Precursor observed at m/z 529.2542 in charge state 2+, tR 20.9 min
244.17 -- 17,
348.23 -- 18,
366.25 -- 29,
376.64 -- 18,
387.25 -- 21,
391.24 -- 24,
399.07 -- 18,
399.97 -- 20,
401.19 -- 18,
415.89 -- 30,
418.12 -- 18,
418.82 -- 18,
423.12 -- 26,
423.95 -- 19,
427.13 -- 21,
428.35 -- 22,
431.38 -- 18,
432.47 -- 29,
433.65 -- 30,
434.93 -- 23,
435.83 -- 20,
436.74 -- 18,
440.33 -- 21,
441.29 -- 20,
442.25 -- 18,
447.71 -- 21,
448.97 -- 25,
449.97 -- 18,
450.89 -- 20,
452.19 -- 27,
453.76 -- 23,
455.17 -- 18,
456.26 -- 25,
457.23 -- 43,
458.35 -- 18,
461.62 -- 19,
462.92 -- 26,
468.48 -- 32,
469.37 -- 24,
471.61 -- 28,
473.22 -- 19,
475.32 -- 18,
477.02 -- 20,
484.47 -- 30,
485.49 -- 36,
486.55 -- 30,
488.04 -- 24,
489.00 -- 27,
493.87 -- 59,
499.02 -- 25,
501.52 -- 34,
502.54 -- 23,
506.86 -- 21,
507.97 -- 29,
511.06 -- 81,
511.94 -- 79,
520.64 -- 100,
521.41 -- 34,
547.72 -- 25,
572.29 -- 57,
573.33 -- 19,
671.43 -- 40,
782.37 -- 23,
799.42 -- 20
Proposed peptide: SGNQVSHSNK
ID confidence: confident
Modified residues: none
Formula: C41H68N16O17
Precursor error: -0.9 ppm
Explained intensity: 19%
Bond coverage: 6 of 9
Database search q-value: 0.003
Precursor neutral mass: 1056.494 Da
Specificity: one end was not made by the enzyme
Order not fixed by the main ion series: S1-G2, S8-K10
Annotation: 520.64 is prec-H2O²⁺, 572.29 is y(5), 457.23 is y(8)²⁺, 671.43 is y(6), 485.49 is y(4), 387.25 is b(4), 799.42 is y(7), 348.23 is y(3)

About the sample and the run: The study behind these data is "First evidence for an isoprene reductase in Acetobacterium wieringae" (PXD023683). Conditions of this sample: organism: enrichment culture (Acetobacterium wieringae and Comamonas sp.); material: cells; medium: H2/bicarbonate minimal medium; treatment: no isoprene; time: 10 days. Protein digestion was performed with trypsin. Note that the data were acquired on Orbitrap Fusion Lumos with HCD fragmentation. Fragments were measured at unit resolution, so match them within 0.5 m/z.